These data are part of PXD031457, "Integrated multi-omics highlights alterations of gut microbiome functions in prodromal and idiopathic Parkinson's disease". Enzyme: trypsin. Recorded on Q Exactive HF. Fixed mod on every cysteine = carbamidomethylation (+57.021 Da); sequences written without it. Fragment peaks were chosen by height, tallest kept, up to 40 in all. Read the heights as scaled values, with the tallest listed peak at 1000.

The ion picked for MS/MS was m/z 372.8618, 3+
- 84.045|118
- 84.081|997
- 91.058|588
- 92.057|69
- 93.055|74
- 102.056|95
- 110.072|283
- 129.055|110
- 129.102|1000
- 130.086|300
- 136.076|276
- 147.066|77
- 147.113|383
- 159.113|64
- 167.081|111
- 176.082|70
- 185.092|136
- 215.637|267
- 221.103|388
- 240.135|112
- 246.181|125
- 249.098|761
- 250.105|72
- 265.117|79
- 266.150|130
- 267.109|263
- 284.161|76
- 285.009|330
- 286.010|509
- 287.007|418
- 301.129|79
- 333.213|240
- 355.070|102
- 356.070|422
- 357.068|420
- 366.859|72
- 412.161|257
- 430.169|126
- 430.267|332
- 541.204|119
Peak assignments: y(1) at 147.113, y(2) at 246.181, y(3) at 333.213, y(4) at 430.267, y(4)²⁺ at 215.637, y(7)³⁺ at 284.161, b(2) at 267.109, b(3) at 430.169, y(1)-H2O at 129.102, y(1)-NH3 at 130.086, b(2)-H2O at 249.098, b(3)-H2O at 412.161, b(4)-H2O at 541.204, a(1) at 102.056, parent-H2O³⁺ at 366.859, immonium E-H2O at 84.045, immonium K-NH3 at 84.081, immonium H at 110.072, immonium Y at 136.076
Ranking: {"EHYEKPSVK": "99%"}
Elemental formula: C50H77N13O16 | Monoisotopic mass: 1115.5611 Da | Explained intensity: 58% | Bonds covered: 6 of 8 | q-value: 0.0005 | Observed mass: 1115.564 Da